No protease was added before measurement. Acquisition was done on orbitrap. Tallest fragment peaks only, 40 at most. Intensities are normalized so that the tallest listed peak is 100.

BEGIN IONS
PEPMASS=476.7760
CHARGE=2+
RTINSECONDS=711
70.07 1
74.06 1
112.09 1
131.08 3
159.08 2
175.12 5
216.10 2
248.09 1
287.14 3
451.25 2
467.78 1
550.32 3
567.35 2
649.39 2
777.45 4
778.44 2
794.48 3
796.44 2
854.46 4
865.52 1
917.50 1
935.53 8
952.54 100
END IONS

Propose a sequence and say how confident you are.
SAGAVVHRR
Probability correct: 99%

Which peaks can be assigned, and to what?
immonium R-NH3 at 112.09 | a2+ at 131.08 | b2+ at 159.08 | y1+ at 175.12 | b3+ at 216.10 | b4+ at 287.14 | y3-NH3+ at 451.25 | parent-H2O++ at 467.78 | y4-NH3+ at 550.32 | y4+ at 567.35 | y5-NH3+ at 649.39 | y7-NH3+ at 777.45 | b8+ at 778.44 | y7+ at 794.48 | y8+ at 865.52 | parent+ at 952.54

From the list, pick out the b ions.
b2, b3, b4 and b8.